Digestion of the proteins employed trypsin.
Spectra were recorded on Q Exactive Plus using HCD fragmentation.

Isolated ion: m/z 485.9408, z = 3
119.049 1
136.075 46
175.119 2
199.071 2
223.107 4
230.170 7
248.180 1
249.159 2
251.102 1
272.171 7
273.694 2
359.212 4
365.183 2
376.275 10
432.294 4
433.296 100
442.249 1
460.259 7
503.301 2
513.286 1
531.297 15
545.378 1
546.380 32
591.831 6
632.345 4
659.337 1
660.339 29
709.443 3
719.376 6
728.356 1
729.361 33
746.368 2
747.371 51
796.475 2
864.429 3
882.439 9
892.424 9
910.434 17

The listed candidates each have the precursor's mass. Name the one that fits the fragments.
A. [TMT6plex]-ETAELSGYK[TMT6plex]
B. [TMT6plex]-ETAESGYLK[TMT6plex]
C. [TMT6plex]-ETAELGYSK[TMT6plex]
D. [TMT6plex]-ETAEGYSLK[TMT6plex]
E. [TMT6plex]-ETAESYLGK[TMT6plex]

Option E.

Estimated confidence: 0.99
Annotation: 376.28 = y1; 433.30 = y2; 546.38 = y3; 273.69 = y3++; 709.44 = y4; 796.48 = y5; 359.21 = b1; 460.26 = b2; 531.30 = b3; 660.34 = b4; 747.37 = b5; 910.43 = b6; 442.25 = b2-H2O; 513.29 = b3-H2O; 729.36 = b5-H2O; 892.42 = b6-H2O; 503.30 = a3; 632.35 = a4; 719.38 = a5; 882.44 = a6; 223.11 = int(SY-CO); 251.10 = int(SY); 136.08 = imm(Y); 230.17 = cleaved tag